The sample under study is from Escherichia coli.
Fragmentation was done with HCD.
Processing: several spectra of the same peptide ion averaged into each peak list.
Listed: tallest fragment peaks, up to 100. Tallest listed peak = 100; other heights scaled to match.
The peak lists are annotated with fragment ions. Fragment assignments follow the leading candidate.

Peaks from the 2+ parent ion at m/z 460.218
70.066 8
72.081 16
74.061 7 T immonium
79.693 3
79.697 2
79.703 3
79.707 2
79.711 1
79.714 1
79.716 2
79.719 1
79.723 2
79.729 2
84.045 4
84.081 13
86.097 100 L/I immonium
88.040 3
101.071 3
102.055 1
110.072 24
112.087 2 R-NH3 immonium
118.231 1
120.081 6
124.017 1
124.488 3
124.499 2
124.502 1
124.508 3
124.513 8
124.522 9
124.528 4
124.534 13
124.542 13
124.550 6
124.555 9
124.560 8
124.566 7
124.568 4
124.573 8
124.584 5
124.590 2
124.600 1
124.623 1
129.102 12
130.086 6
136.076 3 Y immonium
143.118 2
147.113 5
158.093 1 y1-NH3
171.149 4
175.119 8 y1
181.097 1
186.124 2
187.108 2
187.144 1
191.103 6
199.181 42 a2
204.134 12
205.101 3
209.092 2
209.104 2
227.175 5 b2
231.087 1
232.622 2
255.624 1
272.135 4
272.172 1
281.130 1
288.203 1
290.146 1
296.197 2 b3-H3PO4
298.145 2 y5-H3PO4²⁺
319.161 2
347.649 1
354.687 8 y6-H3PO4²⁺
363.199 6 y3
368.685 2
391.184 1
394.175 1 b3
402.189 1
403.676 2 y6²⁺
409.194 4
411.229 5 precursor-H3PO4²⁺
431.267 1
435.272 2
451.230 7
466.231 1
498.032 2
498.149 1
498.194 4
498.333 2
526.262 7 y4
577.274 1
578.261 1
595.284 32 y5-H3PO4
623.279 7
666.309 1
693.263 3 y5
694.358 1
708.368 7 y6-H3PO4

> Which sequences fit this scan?
LIS[+79.9663]YSTR
How sure: very strong, 99%